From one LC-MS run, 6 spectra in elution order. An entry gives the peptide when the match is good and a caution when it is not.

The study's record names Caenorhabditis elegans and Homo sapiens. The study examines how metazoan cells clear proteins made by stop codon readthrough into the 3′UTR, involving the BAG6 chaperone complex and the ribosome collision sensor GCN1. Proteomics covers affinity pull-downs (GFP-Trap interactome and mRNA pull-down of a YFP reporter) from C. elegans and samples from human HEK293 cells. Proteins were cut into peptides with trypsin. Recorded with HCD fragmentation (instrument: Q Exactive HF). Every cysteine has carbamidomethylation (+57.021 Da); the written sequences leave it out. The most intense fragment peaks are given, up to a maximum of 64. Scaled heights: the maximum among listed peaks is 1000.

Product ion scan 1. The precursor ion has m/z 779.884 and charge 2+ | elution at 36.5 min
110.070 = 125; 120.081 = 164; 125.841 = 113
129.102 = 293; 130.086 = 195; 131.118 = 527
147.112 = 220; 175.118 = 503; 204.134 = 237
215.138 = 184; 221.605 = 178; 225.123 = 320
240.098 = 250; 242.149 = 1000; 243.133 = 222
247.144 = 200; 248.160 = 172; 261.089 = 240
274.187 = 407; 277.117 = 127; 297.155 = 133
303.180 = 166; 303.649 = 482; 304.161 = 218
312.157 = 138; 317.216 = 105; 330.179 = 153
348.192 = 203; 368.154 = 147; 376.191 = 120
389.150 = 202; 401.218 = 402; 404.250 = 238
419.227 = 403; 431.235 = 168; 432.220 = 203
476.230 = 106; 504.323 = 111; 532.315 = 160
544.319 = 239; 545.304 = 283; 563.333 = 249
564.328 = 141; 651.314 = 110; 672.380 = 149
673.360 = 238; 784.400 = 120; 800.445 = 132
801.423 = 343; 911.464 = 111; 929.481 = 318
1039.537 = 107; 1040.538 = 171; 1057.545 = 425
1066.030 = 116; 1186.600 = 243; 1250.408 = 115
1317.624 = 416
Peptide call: LQMEQQQQLQQ(deam)R
Estimated confidence: weak, 45%
Other candidates: LQMEQQQQLQ(deam)QR (very weak, 25%); LQMEQQQQ(deam)LQQR (very weak, 15%); LQMEQQQ(deam)QLQQR (very weak, 10%)
Ions assigned under the best match:
110.070 = 125 = n/a; 120.081 = 164 = n/a; 125.841 = 113 = n/a
129.102 = 293 = n/a; 130.086 = 195 = n/a; 131.118 = 527 = n/a
147.112 = 220 = n/a; 175.118 = 503 = y(1); 204.134 = 237 = n/a
215.138 = 184 = n/a; 221.605 = 178 = n/a; 225.123 = 320 = b(2)-NH3
240.098 = 250 = n/a; 242.149 = 1000 = b(2); 243.133 = 222 = n/a
247.144 = 200 = n/a; 248.160 = 172 = n/a; 261.089 = 240 = n/a
274.187 = 407 = n/a; 277.117 = 127 = n/a; 297.155 = 133 = n/a
303.180 = 166 = n/a; 303.649 = 482 = n/a; 304.161 = 218 = y(2)
312.157 = 138 = n/a; 317.216 = 105 = n/a; 330.179 = 153 = n/a
348.192 = 203 = n/a; 368.154 = 147 = n/a; 376.191 = 120 = n/a
389.150 = 202 = int QME; 401.218 = 402 = y(6)++; 404.250 = 238 = n/a
419.227 = 403 = n/a; 431.235 = 168 = n/a; 432.220 = 203 = y(3)
476.230 = 106 = n/a; 504.323 = 111 = n/a; 532.315 = 160 = n/a
544.319 = 239 = n/a; 545.304 = 283 = y(4); 563.333 = 249 = n/a
564.328 = 141 = n/a; 651.314 = 110 = n/a; 672.380 = 149 = n/a
673.360 = 238 = y(5); 784.400 = 120 = y(6)-NH3; 800.445 = 132 = n/a
801.423 = 343 = y(6); 911.464 = 111 = n/a; 929.481 = 318 = y(7)
1039.537 = 107 = n/a; 1040.538 = 171 = n/a; 1057.545 = 425 = y(8)
1066.030 = 116 = n/a; 1186.600 = 243 = y(9); 1250.408 = 115 = n/a
1317.624 = 416 = y(10)

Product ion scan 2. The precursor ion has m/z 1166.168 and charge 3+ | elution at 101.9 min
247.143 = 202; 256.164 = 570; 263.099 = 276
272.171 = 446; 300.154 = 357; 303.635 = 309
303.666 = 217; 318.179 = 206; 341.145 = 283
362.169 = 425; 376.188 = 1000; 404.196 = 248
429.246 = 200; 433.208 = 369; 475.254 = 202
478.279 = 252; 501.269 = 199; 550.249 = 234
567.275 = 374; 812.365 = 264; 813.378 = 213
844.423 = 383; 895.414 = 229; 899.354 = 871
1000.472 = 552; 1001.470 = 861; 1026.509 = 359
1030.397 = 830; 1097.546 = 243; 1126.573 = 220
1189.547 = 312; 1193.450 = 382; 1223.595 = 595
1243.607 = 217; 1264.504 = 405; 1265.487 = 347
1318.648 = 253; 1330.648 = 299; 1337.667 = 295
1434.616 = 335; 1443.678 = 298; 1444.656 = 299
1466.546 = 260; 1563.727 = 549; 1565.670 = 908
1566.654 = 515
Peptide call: LDFVAPATGAHNYTLYFM(ox)SDAYMGCDQEYK selected as M+2
Estimated confidence: moderate, 65%
Other candidates: LDFVAPATGAHN(deam)YTLYFM(ox)SDAYMGCDQEYK selected as M+1 (very weak, 20%)
Ions assigned under the best match:
247.143 = 202 = n/a; 256.164 = 570 = n/a; 263.099 = 276 = n/a
272.171 = 446 = n/a; 300.154 = 357 = n/a; 303.635 = 309 = n/a
303.666 = 217 = n/a; 318.179 = 206 = int FVA; 341.145 = 283 = n/a
362.169 = 425 = int DFV; 376.188 = 1000 = b(3); 404.196 = 248 = n/a
429.246 = 200 = n/a; 433.208 = 369 = int DFVA; 475.254 = 202 = b(4)
478.279 = 252 = n/a; 501.269 = 199 = n/a; 550.249 = 234 = y(4)-NH3
567.275 = 374 = y(4); 812.365 = 264 = n/a; 813.378 = 213 = n/a
844.423 = 383 = n/a; 895.414 = 229 = n/a; 899.354 = 871 = y(7)
1000.472 = 552 = n/a; 1001.470 = 861 = n/a; 1026.509 = 359 = n/a
1030.397 = 830 = y(8); 1097.546 = 243 = n/a; 1126.573 = 220 = n/a
1189.547 = 312 = n/a; 1193.450 = 382 = y(9); 1223.595 = 595 = n/a
1243.607 = 217 = n/a; 1264.504 = 405 = y(10); 1265.487 = 347 = n/a
1318.648 = 253 = n/a; 1330.648 = 299 = n/a; 1337.667 = 295 = n/a
1434.616 = 335 = n/a; 1443.678 = 298 = n/a; 1444.656 = 299 = n/a
1466.546 = 260 = y(12); 1563.727 = 549 = n/a; 1565.670 = 908 = n/a
1566.654 = 515 = n/a

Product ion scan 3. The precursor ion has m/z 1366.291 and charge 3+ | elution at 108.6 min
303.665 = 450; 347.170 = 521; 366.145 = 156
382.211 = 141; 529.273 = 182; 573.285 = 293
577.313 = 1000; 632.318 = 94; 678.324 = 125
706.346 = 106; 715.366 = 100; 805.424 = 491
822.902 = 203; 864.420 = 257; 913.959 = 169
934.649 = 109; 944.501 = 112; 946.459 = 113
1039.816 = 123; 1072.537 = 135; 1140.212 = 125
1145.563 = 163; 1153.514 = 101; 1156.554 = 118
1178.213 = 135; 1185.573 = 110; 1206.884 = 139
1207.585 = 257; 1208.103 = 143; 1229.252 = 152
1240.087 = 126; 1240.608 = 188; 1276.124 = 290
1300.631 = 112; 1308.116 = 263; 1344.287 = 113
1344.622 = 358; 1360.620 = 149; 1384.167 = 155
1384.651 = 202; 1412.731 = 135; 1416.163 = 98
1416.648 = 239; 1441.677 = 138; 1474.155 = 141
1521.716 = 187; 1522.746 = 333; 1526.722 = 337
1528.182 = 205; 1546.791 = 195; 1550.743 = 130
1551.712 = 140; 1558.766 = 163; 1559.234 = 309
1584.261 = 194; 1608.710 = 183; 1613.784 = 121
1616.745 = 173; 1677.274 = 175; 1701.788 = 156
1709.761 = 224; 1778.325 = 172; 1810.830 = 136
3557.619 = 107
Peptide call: AQFMSLWDGLDTDHSCQVIVM(ox)GATN(deam)RPQDLDSAIMR selected as M+1
Estimated confidence: moderate, 80%
Other candidates: AQFMSLWDGLDTDHSCQ(deam)VIVM(ox)GATNRPQDLDSAIMR selected as M+1 (very weak, 5%)
Ions assigned under the best match:
303.665 = 450 = n/a; 347.170 = 521 = b(3); 366.145 = 156 = n/a
382.211 = 141 = n/a; 529.273 = 182 = n/a; 573.285 = 293 = y(10)++
577.313 = 1000 = y(5); 632.318 = 94 = n/a; 678.324 = 125 = b(6)
706.346 = 106 = n/a; 715.366 = 100 = n/a; 805.424 = 491 = y(7)
822.902 = 203 = n/a; 864.420 = 257 = b(7); 913.959 = 169 = n/a
934.649 = 109 = n/a; 944.501 = 112 = n/a; 946.459 = 113 = y(17)++
1039.816 = 123 = n/a; 1072.537 = 135 = n/a; 1140.212 = 125 = n/a
1145.563 = 163 = y(10); 1153.514 = 101 = n/a; 1156.554 = 118 = n/a
1178.213 = 135 = n/a; 1185.573 = 110 = n/a; 1206.884 = 139 = n/a
1207.585 = 257 = n/a; 1208.103 = 143 = n/a; 1229.252 = 152 = n/a
1240.087 = 126 = y(22)++; 1240.608 = 188 = n/a; 1276.124 = 290 = n/a
1300.631 = 112 = n/a; 1308.116 = 263 = n/a; 1344.287 = 113 = n/a
1344.622 = 358 = precursor-CH4SO+++; 1360.620 = 149 = n/a; 1384.167 = 155 = n/a
1384.651 = 202 = y(25)-CH4SO++; 1412.731 = 135 = n/a; 1416.163 = 98 = n/a
1416.648 = 239 = y(25)++; 1441.677 = 138 = n/a; 1474.155 = 141 = y(26)++
1521.716 = 187 = y(27)-H2O++; 1522.746 = 333 = n/a; 1526.722 = 337 = n/a
1528.182 = 205 = n/a; 1546.791 = 195 = n/a; 1550.743 = 130 = n/a
1551.712 = 140 = n/a; 1558.766 = 163 = n/a; 1559.234 = 309 = y(28)++
1584.261 = 194 = n/a; 1608.710 = 183 = n/a; 1613.784 = 121 = n/a
1616.745 = 173 = y(29)++; 1677.274 = 175 = n/a; 1701.788 = 156 = n/a
1709.761 = 224 = y(30)++; 1778.325 = 172 = n/a; 1810.830 = 136 = n/a
3557.619 = 107 = n/a

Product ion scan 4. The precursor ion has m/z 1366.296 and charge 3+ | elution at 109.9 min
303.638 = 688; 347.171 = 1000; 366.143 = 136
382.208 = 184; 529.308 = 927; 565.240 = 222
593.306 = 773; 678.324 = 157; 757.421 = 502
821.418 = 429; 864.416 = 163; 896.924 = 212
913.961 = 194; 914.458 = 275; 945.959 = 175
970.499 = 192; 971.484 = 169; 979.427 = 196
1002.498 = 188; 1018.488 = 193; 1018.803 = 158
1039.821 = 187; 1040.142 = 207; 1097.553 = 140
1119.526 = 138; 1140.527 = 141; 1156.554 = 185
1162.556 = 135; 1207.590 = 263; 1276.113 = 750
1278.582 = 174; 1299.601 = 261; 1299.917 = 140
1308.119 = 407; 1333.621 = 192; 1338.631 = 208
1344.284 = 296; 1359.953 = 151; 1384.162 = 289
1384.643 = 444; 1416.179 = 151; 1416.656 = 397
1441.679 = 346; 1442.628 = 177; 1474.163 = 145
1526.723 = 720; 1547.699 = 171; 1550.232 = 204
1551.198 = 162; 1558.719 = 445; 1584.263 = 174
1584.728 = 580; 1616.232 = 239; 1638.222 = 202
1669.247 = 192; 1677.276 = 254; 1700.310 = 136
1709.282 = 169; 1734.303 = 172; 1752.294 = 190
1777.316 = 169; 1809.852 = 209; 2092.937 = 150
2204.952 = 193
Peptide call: AQFMSLWDGLDTDHSCQVIVMGATNRPQDLDSAIM(ox)R selected as M+2
Estimated confidence: strong, 90%
Mods: oxidation on M35
Elemental formula: C172H272N50O58S4
Theoretical neutral mass: 4093.8754 Da
Share of listed intensity explained: 57%
Cleavages seen: 11 of 35
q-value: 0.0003
Ions assigned:
303.638 = 688 = n/a; 347.171 = 1000 = b(3); 366.143 = 136 = int FMS
382.208 = 184 = n/a; 529.308 = 927 = y(5)-CH4SO; 565.240 = 222 = b(5)
593.306 = 773 = y(5); 678.324 = 157 = b(6); 757.421 = 502 = y(7)-CH4SO
821.418 = 429 = y(7); 864.416 = 163 = b(7); 896.924 = 212 = n/a
913.961 = 194 = y(17)-CH4SO++; 914.458 = 275 = y(17)-CH4SO++ 13C; 945.959 = 175 = y(17)++
970.499 = 192 = y(18)-CH4SO++; 971.484 = 169 = n/a; 979.427 = 196 = b(8)
1002.498 = 188 = y(18)++; 1018.488 = 193 = n/a; 1018.803 = 158 = n/a
1039.821 = 187 = n/a; 1040.142 = 207 = n/a; 1097.553 = 140 = y(10)-CH4SO
1119.526 = 138 = n/a; 1140.527 = 141 = n/a; 1156.554 = 185 = n/a
1162.556 = 135 = n/a; 1207.590 = 263 = n/a; 1276.113 = 750 = y(23)-CH4SO++
1278.582 = 174 = n/a; 1299.601 = 261 = y(23)-NH3++; 1299.917 = 140 = n/a
1308.119 = 407 = y(23)++; 1333.621 = 192 = n/a; 1338.631 = 208 = n/a
1344.284 = 296 = precursor-CH4SO+++; 1359.953 = 151 = precursor-NH3+++; 1384.162 = 289 = y(25)-CH4SO++
1384.643 = 444 = n/a; 1416.179 = 151 = y(25)++; 1416.656 = 397 = n/a
1441.679 = 346 = n/a; 1442.628 = 177 = n/a; 1474.163 = 145 = n/a
1526.723 = 720 = y(28)-CH4SO++; 1547.699 = 171 = n/a; 1550.232 = 204 = y(28)-NH3++
1551.198 = 162 = n/a; 1558.719 = 445 = y(28)++; 1584.263 = 174 = n/a
1584.728 = 580 = n/a; 1616.232 = 239 = y(29)++; 1638.222 = 202 = n/a
1669.247 = 192 = n/a; 1677.276 = 254 = y(30)-CH4SO++; 1700.310 = 136 = n/a
1709.282 = 169 = y(30)++; 1734.303 = 172 = n/a; 1752.294 = 190 = n/a
1777.316 = 169 = n/a; 1809.852 = 209 = n/a; 2092.937 = 150 = n/a
2204.952 = 193 = b(19)

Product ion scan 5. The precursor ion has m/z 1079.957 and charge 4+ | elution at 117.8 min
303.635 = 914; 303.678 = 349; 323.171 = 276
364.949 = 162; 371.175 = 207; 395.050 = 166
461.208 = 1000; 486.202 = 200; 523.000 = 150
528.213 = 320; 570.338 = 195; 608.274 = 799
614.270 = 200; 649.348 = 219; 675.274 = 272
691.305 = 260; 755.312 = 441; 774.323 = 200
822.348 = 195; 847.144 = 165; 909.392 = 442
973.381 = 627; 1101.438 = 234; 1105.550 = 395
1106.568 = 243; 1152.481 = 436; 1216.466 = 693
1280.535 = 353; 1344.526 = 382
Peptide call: EGVMEFLLANHPLDCPICDQGGECDLQDQSMM(ox)FGNDR selected as M+2
Estimated confidence: weak, 55%
Ions assigned:
303.635 = 914 = n/a; 303.678 = 349 = n/a; 323.171 = 276 = n/a
364.949 = 162 = n/a; 371.175 = 207 = int CPI; 395.050 = 166 = n/a
461.208 = 1000 = y(4); 486.202 = 200 = int PLDC; 523.000 = 150 = n/a
528.213 = 320 = b(5)-H2O; 570.338 = 195 = n/a; 608.274 = 799 = y(5)
614.270 = 200 = n/a; 649.348 = 219 = n/a; 675.274 = 272 = b(6)-H2O
691.305 = 260 = n/a; 755.312 = 441 = y(6); 774.323 = 200 = n/a
822.348 = 195 = y(7)-CH4SO; 847.144 = 165 = n/a; 909.392 = 442 = n/a
973.381 = 627 = y(8); 1101.438 = 234 = y(9); 1105.550 = 395 = n/a
1106.568 = 243 = n/a; 1152.481 = 436 = n/a; 1216.466 = 693 = y(10)
1280.535 = 353 = n/a; 1344.526 = 382 = y(11)

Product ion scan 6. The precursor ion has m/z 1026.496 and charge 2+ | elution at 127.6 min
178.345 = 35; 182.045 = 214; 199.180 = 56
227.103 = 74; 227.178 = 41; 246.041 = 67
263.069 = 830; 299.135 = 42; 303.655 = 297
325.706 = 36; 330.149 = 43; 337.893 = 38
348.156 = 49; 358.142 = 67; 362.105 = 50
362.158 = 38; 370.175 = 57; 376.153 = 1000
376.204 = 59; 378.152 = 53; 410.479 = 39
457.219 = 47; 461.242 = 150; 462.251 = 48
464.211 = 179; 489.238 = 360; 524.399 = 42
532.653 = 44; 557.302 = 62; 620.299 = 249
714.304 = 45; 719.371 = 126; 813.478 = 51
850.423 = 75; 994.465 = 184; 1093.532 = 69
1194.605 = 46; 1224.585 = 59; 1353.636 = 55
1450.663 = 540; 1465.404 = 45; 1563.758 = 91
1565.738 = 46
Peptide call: DM(ox)IILPEMVGSMVGVYN(-nh3)GK
Estimated confidence: moderate, 70%
Ions assigned:
178.345 = 35 = n/a; 182.045 = 214 = n/a; 199.180 = 56 = n/a
227.103 = 74 = int PE; 227.178 = 41 = n/a; 246.041 = 67 = n/a
263.069 = 830 = b(2); 299.135 = 42 = n/a; 303.655 = 297 = n/a
325.706 = 36 = n/a; 330.149 = 43 = n/a; 337.893 = 38 = n/a
348.156 = 49 = a(3); 358.142 = 67 = b(3)-H2O; 362.105 = 50 = n/a
362.158 = 38 = n/a; 370.175 = 57 = n/a; 376.153 = 1000 = b(3)
376.204 = 59 = n/a; 378.152 = 53 = n/a; 410.479 = 39 = n/a
457.219 = 47 = n/a; 461.242 = 150 = a(4); 462.251 = 48 = n/a
464.211 = 179 = y(4); 489.238 = 360 = b(4); 524.399 = 42 = n/a
532.653 = 44 = n/a; 557.302 = 62 = n/a; 620.299 = 249 = y(6)
714.304 = 45 = n/a; 719.371 = 126 = y(7); 813.478 = 51 = n/a
850.423 = 75 = y(8); 994.465 = 184 = y(10); 1093.532 = 69 = y(11)
1194.605 = 46 = n/a; 1224.585 = 59 = y(12); 1353.636 = 55 = y(13)
1450.663 = 540 = y(14); 1465.404 = 45 = n/a; 1563.758 = 91 = y(15)
1565.738 = 46 = n/a